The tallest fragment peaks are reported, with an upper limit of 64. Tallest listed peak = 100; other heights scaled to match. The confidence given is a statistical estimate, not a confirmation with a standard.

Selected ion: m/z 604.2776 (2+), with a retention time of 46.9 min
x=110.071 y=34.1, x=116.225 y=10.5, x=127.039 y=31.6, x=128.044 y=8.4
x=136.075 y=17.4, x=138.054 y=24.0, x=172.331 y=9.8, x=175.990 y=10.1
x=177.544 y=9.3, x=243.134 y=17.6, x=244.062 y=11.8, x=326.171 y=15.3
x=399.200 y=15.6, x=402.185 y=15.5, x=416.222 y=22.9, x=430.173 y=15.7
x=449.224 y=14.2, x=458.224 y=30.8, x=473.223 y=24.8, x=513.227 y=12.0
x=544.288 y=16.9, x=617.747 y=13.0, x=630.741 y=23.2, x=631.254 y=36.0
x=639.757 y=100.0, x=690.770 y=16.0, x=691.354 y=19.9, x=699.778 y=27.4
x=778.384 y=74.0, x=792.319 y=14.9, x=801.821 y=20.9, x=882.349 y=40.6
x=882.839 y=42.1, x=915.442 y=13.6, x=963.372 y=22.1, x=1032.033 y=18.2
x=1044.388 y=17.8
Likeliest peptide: [+42.0106]-SYHSFQPGSR, near certain, 99%
Mods: acetylation on the N-terminus
Chemical formula: C53H74N16O17
Theoretical neutral mass: 1206.5418 Da
Error: -0.9 ppm
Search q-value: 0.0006
Residues the ladder does not order: S1-Y2, P7-R10
Annotated peaks: imm. H at 110.071; imm. Y at 136.075; y4-NH3+ at 399.200; y4+ at 416.222; b3+ at 430.173; y8-H2O++ at 449.224; y8++ at 458.224; y5+ at 544.288; y6+ at 691.354; y7+ at 778.384; b6+ at 792.319; y8+ at 915.442

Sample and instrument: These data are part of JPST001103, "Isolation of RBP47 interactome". Source organism: Arabidopsis thaliana. Recorded for this sample: material: leaf; extract: anti-GFP immunoprecipitate, on-bead tryptic digest. The digest was prepared with trypsin. Instrument: LTQ Orbitrap.